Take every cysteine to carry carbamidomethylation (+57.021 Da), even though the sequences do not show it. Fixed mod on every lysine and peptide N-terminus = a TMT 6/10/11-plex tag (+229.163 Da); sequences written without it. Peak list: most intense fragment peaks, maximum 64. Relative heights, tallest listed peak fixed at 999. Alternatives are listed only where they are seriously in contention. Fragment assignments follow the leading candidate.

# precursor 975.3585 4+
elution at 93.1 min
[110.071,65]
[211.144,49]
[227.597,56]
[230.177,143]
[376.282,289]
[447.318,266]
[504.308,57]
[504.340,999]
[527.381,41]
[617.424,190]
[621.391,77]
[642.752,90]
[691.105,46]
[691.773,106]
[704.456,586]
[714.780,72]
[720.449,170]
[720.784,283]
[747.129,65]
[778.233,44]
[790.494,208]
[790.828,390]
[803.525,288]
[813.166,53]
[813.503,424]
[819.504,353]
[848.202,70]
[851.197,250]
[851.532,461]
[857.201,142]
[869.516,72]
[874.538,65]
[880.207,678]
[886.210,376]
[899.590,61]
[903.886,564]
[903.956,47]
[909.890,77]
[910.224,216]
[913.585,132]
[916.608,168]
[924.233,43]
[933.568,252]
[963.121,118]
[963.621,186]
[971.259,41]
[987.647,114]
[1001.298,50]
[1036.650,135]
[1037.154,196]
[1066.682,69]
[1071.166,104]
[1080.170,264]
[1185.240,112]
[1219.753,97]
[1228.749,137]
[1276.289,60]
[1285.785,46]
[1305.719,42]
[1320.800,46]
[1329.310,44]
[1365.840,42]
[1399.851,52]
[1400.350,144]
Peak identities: [(376.282, "y1"), (447.318, "y2"), (504.340, "y3"), (617.424, "y4"), (704.456, "y5"), (803.525, "y6"), (916.608, "y7"), (987.647, "y8"), (527.381, "b3"), (621.391, "b7 2+"), (913.585, "b10 2+"), (963.121, "b11 2+"), (1036.650, "b12 2+"), (1080.170, "b13 2+"), (720.449, "b13 3+"), (1185.240, "b15 2+"), (790.494, "b15 3+"), (1228.749, "b16 2+"), (819.504, "b16 3+"), (857.201, "b17 3+"), (886.210, "b18 3+"), (909.890, "b19 3+"), (1399.851, "b20 2+"), (933.568, "b20 3+"), (971.259, "b21 3+"), (899.590, "y7-NH3"), (813.503, "y15-NH3 2+"), (1071.166, "b13-H2O 2+"), (1219.753, "b16-H2O 2+"), (1276.289, "b17-H2O 2+"), (211.144, "internal PL"), (720.784, "b13 3+ 13C"), (790.828, "b15 3+ 13C"), (910.224, "b19 3+ 13C"), (963.621, "b11 2+ 13C"), (1037.154, "b12 2+ 13C"), (1400.350, "b20 2+ 13C")]
Assignment: LALKNQDKNIVFSPLSISAALALVSLGAK
Chance of being right: 90%
Chemical formula: C168[13C]16H313N39[15N]4O47; Mass error: +5.3 ppm; Explained intensity: 70%; Backbone bonds with an ion: 20 of 28; From protein: Serine (or cysteine) peptidase inhibitor, clade A, member 3K (Serpina3k, A0A0R4J0I1); Protein positions: 63-91; Species: Mus musculus

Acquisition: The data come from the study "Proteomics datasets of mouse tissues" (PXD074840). Sample origin: Mus musculus. Sample details: strain: C57BL/6N; sex: male and female mixed in TMT set. Protein digestion was performed with trypsin. Mass spectrometer Orbitrap Exploris 240, fragmentation HCD.